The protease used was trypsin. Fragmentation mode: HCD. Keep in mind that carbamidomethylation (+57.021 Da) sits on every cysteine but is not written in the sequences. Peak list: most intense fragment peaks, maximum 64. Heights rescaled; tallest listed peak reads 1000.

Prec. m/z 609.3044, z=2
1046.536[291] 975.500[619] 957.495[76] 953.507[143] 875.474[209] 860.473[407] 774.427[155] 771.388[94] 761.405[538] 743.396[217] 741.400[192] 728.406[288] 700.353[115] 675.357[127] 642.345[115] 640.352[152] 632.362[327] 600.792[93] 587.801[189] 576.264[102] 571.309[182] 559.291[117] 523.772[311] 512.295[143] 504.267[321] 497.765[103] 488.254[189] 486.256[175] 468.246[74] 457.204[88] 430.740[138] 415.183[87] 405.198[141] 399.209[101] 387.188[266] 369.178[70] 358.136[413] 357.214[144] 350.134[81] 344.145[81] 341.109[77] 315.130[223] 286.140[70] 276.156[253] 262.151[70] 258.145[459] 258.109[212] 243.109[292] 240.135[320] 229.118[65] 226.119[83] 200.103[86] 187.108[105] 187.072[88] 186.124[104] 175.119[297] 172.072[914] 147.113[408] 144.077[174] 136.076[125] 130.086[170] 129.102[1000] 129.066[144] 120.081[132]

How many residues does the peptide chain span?
The peptide has 11 residues.

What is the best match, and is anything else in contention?
[+43.0058]-GAADVEKVEEK
Match confidence: 99%
Alternative assignments: none in contention

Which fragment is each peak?
y1-H2O at 129.102, b2 at 172.072, y8 at 975.500, y6 at 761.405, y2-H2O at 258.145, b4 at 358.136, y1 at 147.113, y7 at 860.473, y5 at 632.362, y4 at 504.267, y9++ at 523.772, b3 at 243.109, y9 at 1046.536, y3-H2O at 387.188, y2 at 276.156, y6-H2O at 743.396, int(AAD) at 258.109, y8++ at 488.254, y4-H2O at 486.256, a2 at 144.077, y1-NH3 at 130.086, int(VEK) at 357.214, y3 at 405.198, y7++ at 430.740, y10++ at 559.291, precursor-NH3++ at 600.792, int(AD) at 187.072, b5 at 457.204, int(ADVE) at 415.183, int(DVE) at 344.145, y8-H2O at 957.495, int(ADV) at 286.140, int(VE) at 229.118

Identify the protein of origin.
Chromodomain-helicase-DNA-binding protein 4 (CHD4, Q14839), residues 1637 to 1647.

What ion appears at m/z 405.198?
m/z 405.198 corresponds to y3, i.e. the last 3 residues (EEK), charge 1+.

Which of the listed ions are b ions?
b2, b3, b4 and b5.